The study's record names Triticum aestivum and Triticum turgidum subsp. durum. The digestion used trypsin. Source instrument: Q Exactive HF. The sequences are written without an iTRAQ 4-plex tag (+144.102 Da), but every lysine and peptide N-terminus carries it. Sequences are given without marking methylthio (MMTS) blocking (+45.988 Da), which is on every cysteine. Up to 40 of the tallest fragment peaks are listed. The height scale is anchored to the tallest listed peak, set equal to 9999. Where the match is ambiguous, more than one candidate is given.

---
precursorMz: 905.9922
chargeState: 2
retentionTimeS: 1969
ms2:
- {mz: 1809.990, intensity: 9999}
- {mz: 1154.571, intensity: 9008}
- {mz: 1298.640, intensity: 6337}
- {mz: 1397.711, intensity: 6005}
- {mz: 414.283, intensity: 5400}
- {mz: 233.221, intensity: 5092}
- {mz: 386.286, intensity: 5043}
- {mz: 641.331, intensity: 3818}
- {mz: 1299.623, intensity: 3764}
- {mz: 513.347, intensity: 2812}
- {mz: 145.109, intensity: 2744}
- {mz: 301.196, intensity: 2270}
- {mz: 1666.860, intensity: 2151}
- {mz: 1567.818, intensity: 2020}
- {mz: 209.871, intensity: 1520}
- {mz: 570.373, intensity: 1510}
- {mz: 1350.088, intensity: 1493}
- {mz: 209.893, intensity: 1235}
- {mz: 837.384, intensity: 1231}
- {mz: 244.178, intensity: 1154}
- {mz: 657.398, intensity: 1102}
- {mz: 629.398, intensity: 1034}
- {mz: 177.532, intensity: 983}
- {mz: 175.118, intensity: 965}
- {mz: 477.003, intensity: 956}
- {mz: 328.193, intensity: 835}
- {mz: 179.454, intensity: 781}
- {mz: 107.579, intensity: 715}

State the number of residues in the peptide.
It contains 17 residues.

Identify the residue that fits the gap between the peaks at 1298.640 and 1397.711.
Measured gap 99.071 versus residue mass 99.068: a match to valine (V).

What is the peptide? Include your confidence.
VGIVGSPVSTEPGNTPR
Conf.: almost certain, 99%

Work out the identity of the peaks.
m/z 175.118: y1
m/z 641.331: y6
m/z 1154.571: y11
m/z 1298.640: y13
m/z 1397.711: y14
m/z 1567.818: y16
m/z 244.178: b1
m/z 301.196: b2
m/z 414.283: b3
m/z 513.347: b4
m/z 570.373: b5
m/z 657.398: b6
m/z 386.286: a3
m/z 145.109: intact tag

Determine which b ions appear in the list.
b1, b2, b3, b4, b5 and b6.

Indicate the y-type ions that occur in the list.
y1, y6, y11, y13, y14 and y16.

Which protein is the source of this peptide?
Alpha-amylase/trypsin inhibitor CM2 (P16851, Triticum aestivum), residues 55 to 71; it is shared, with other genes numbering 1.